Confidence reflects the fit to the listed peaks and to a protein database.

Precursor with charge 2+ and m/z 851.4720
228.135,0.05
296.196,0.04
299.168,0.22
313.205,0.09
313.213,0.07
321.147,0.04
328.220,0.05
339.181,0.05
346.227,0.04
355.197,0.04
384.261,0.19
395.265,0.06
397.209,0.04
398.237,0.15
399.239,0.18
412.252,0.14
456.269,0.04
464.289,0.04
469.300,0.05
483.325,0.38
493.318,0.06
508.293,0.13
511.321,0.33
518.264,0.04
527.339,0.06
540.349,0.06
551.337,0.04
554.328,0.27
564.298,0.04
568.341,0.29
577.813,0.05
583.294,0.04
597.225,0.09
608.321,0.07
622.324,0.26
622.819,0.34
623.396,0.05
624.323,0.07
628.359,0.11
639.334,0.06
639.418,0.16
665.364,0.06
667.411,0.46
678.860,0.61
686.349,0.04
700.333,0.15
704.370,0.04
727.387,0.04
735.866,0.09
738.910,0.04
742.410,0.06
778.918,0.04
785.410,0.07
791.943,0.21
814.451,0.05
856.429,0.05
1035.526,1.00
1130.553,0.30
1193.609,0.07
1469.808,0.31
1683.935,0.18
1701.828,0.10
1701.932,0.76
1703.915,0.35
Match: IGGLAVGVPGELMGLYR 0.90
Elemental formula: C77H128N20O21S
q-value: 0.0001
Protein: Glutathione hydrolase proenzyme (ECM38, Q05902)
Position in protein: 198-214
Organism: Saccharomyces cerevisiae
Observed mass: 1700.929 Da
Matched peaks:
228.135,0.05 (b3)
296.196,0.04 (unknown)
299.168,0.22 (int(GGLA))
313.205,0.09 (unknown)
313.213,0.07 (unknown)
321.147,0.04 (unknown)
328.220,0.05 (unknown)
339.181,0.05 (unknown)
346.227,0.04 (unknown)
355.197,0.04 (unknown)
384.261,0.19 (a5)
395.265,0.06 (unknown)
397.209,0.04 (int(PGEL))
398.237,0.15 (unknown)
399.239,0.18 (unknown)
412.252,0.14 (b5)
456.269,0.04 (unknown)
464.289,0.04 (unknown)
469.300,0.05 (unknown)
483.325,0.38 (a6)
493.318,0.06 (b6-H2O)
508.293,0.13 (y4)
511.321,0.33 (b6)
518.264,0.04 (y9^2)
527.339,0.06 (unknown)
540.349,0.06 (a7)
551.337,0.04 (unknown)
554.328,0.27 (unknown)
564.298,0.04 (unknown)
568.341,0.29 (b7)
577.813,0.05 (unknown)
583.294,0.04 (unknown)
597.225,0.09 (unknown)
608.321,0.07 (unknown)
622.324,0.26 (unknown)
622.819,0.34 (unknown)
623.396,0.05 (unknown)
624.323,0.07 (unknown)
628.359,0.11 (unknown)
639.334,0.06 (y5)
639.418,0.16 (a8)
665.364,0.06 (unknown)
667.411,0.46 (b8)
678.860,0.61 (unknown)
686.349,0.04 (unknown)
700.333,0.15 (unknown)
704.370,0.04 (unknown)
727.387,0.04 (unknown)
735.866,0.09 (unknown)
738.910,0.04 (unknown)
742.410,0.06 (unknown)
778.918,0.04 (unknown)
785.410,0.07 (unknown)
791.943,0.21 (unknown)
814.451,0.05 (unknown)
856.429,0.05 (unknown)
1035.526,1.00 (y9)
1130.553,0.30 (unknown)
1193.609,0.07 (unknown)
1469.808,0.31 (unknown)
1683.935,0.18 (unknown)
1701.828,0.10 (unknown)
1701.932,0.76 (parent)
1703.915,0.35 (unknown)

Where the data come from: Biological source: Saccharomyces cerevisiae. Sample details: strain: BY4741; material: isolated vacuoles; genotype: vps35 deletion; time: stationary phase. Digestion protease: trypsin. Instrument | timsTOF Pro.